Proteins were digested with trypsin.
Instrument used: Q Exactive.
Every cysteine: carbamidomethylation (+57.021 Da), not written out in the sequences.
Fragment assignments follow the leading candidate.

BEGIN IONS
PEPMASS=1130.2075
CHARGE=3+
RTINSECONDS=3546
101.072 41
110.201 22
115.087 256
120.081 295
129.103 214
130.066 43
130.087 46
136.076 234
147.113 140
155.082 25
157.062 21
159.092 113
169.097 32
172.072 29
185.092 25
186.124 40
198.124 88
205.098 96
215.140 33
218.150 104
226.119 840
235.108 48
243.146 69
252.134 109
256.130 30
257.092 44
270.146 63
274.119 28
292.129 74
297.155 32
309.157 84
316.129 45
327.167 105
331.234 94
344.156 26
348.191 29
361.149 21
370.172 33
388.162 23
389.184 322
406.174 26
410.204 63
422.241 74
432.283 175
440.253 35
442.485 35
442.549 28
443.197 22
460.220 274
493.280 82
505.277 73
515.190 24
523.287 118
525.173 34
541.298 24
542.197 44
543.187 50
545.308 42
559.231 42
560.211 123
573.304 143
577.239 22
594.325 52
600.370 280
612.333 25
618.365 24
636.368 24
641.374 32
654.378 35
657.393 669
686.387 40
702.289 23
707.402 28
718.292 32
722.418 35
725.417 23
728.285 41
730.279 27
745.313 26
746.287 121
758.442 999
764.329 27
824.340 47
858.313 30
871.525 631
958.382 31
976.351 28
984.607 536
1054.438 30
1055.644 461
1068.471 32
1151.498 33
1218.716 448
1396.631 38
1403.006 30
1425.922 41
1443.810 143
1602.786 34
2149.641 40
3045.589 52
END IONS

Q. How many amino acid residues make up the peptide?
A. It has 32 residues.

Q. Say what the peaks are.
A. 101.072 [imm(Q)]; 120.081 [imm(F)]; 129.103 [y1-H2O]; 130.087 [y1-NH3]; 136.076 [imm(Y)]; 147.113 [y1]; 155.082 [internal GP]; 159.092 [imm(W)]; 169.097 [internal PA]; 172.072 [internal NG]; 185.092 [internal SP]; 186.124 [internal GK]; 198.124 [internal PQ-CO]; 205.098 [b2]; 215.140 [internal IT]; 218.150 [y2]; 226.119 [internal PQ]; 235.108 [internal YA]; 252.134 [internal PAT-H2O]; 256.130 [internal TGP]; 270.146 [internal PAT]; 274.119 [b3-H2O]; 292.129 [b3]; 316.129 [internal WE]; 327.167 [internal TGPA]; 331.234 [y3]; 348.191 [internal YAL]; 370.172 [internal GSPQ]; 388.162 [b4-H2O]; 389.184 [internal PQY]; 406.174 [b4]; 432.283 [y4]; 460.220 [internal PQYA]; 559.231 [b6-H2O]; 560.211 [b6-NH3]; 573.304 [internal PQYAL]; 577.239 [b6]; 600.370 [y6]; 657.393 [y7]; 686.387 [internal PQYALI]; 722.418 [y14²⁺]; 745.313 [b7-H2O]; 746.287 [b7-NH3]; 758.442 [y8]; 871.525 [y9]; 984.607 [y10]; 1055.644 [y11]; 1218.716 [y12]; 1443.810 [y14]

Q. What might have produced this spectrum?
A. FGSNGNWETEGKSDYEGSPQYALITGPATLAK, confident, 99%